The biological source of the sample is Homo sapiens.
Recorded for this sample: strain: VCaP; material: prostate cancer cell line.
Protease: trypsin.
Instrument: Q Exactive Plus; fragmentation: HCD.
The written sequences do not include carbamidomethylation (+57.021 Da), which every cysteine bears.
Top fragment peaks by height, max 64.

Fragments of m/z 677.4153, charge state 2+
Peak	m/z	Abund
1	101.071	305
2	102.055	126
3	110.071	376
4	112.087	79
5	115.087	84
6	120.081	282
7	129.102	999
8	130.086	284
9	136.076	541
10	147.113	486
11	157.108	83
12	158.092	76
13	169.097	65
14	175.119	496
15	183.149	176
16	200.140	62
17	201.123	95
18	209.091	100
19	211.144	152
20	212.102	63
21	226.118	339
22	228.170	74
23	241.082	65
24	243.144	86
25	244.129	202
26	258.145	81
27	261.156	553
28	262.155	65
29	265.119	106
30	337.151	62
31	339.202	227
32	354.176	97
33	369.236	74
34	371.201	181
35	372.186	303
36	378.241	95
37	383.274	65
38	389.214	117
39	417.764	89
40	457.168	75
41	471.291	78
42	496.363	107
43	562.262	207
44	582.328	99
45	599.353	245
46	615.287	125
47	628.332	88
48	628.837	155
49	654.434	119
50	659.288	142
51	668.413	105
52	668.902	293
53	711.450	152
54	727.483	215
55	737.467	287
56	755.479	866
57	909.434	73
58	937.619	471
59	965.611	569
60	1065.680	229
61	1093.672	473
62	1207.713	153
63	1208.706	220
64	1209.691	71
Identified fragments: {"129.10": "y1-H2O", "755.48": "b7", "965.61": "b9", "261.16": "y2", "147.11": "y1", "1093.67": "b10", "937.62": "a9", "101.07": "imm Q", "372.19": "y3-NH3", "668.90": "p-NH3 2+", "737.47": "b7-H2O", "130.09": "y1-NH3", "599.35": "y5", "1065.68": "a10", "339.20": "internal-PLQ", "1208.71": "b11 isotope", "727.48": "a7", "244.13": "y2-NH3", "371.20": "y3-H2O", "183.15": "internal-PL-CO", "1207.71": "b11", "211.14": "internal-PL", "654.43": "b6", "389.21": "y3", "496.36": "b4", "668.41": "p-H2O 2+", "582.33": "y5-NH3", "378.24": "b7 2+", "417.76": "b8-H2O 2+", "243.14": "y2-H2O", "112.09": "imm R-NH3", "369.24": "b7-H2O 2+", "383.27": "b3"}
Suggested sequence: RILLTGTPLQNK, probability 50% / RLLLTGTPLQNK, probability 50%
Mass alone cannot separate the I and L versions.